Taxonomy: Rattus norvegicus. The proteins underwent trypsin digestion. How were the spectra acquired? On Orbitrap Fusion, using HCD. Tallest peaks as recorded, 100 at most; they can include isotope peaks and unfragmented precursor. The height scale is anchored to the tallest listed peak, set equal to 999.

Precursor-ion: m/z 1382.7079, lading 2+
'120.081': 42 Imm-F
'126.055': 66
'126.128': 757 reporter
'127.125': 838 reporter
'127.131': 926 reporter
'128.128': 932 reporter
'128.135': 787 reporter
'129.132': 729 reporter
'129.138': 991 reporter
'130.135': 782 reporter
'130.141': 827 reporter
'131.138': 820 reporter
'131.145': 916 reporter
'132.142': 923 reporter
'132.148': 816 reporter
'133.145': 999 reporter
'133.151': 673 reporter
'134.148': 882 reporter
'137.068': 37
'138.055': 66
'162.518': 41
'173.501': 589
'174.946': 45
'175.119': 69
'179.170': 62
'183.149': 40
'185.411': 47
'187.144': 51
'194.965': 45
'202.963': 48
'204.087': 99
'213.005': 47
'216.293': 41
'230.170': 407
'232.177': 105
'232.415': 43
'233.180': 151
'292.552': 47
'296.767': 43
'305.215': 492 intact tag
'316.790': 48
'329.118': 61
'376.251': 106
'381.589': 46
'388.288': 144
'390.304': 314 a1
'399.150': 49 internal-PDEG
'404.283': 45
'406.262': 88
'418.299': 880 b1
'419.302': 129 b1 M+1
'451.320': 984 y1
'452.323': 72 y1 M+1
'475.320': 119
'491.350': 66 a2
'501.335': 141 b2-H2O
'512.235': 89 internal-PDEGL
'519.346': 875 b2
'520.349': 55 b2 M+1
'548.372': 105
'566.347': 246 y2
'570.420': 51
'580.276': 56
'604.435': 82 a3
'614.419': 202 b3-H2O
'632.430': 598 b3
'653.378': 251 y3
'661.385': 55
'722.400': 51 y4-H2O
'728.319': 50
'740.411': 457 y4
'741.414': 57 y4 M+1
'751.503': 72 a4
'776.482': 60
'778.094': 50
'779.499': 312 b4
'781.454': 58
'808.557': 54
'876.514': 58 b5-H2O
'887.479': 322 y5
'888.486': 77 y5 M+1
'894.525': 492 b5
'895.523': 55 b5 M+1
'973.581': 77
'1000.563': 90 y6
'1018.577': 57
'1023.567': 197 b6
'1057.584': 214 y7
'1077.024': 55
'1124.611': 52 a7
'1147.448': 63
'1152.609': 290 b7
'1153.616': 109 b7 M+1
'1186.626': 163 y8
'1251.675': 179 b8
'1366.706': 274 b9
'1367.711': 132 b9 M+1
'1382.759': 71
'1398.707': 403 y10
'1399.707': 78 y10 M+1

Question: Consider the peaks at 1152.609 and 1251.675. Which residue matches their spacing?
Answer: The residue matching the gap of 99.066 is valine (V), residue mass 99.068.

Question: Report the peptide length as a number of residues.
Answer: It contains 19 residues.

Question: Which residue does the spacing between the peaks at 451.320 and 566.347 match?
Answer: For a gap of 115.027, the match is aspartate (D), with residue mass 115.027.

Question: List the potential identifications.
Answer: {"[TMTpro]-LTIFDEEVDPDEGLFSSDK[TMTpro]": "confident"}

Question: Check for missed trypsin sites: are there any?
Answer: No, none.

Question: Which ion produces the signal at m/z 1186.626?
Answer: The signal at m/z 1186.626 corresponds to y8, namely the last 8 residues (EGLFSSDK), charge 1+.

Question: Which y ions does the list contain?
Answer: y1, y2, y3, y4, y5, y6, y7, y8 and y10.

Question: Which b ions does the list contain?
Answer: b1, b2, b3, b4, b5, b6, b7, b8 and b9.